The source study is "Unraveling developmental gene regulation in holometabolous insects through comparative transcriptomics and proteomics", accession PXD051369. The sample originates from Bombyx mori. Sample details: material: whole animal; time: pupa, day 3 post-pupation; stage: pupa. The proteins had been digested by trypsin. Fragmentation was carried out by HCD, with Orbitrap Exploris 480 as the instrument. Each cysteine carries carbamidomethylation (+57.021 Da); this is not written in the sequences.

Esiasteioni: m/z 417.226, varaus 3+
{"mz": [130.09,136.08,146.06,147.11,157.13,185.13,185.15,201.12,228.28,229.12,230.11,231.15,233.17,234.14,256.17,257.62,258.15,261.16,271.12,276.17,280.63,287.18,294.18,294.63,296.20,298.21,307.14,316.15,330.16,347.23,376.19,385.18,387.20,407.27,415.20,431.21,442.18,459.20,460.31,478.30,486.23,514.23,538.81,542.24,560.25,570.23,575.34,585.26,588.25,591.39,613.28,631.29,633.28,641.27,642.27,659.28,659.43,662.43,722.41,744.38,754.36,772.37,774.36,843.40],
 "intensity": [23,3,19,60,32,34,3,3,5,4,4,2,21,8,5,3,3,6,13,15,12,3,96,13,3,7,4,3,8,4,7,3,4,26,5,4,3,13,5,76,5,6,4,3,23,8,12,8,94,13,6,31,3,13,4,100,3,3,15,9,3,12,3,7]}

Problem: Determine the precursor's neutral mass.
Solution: A neutral mass of 1248.656 Da follows from (m/z − 1.00728) × 3.

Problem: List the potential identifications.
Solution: [Acetyl]-MREEAIALFK (0.90)

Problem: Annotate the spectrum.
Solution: y1 at 147.11, y2 at 294.18, y3 at 407.27, y4 at 478.30, y5 at 591.39, y5++ at 296.20, y6 at 662.43, y9++ at 538.81, b3 at 459.20, b3++ at 230.11, b4 at 588.25, b4++ at 294.63, b5 at 659.28, b6 at 772.37, b7 at 843.40, y1-NH3 at 130.09, y2-H2O at 276.17, b3-NH3 at 442.18, b4-H2O at 570.23, b5-H2O at 641.27, b6-H2O at 754.36, a1 at 146.06, a3 at 431.21, a4 at 560.25, a5 at 631.29, a6 at 744.38, internal AI-CO at 157.13, internal AI at 185.13, internal LF-CO at 233.17, internal AIA at 256.17, internal LF at 261.16, internal IAL at 298.21, internal REE at 415.20, internal REEA at 486.23

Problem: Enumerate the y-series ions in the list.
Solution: y1, y2, y3, y4, y5, y6 and y9.

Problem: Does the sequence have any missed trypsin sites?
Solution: The enzyme failed to cut after R2, giving a count of 1.

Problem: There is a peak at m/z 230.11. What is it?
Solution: At m/z 230.11: b3++, corresponding to the first 3 residues (MRE), charge 2+.

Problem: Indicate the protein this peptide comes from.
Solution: Arylphorin (100862800, G9I6Y1), residues 101 to 110 (shared; other genes: 1).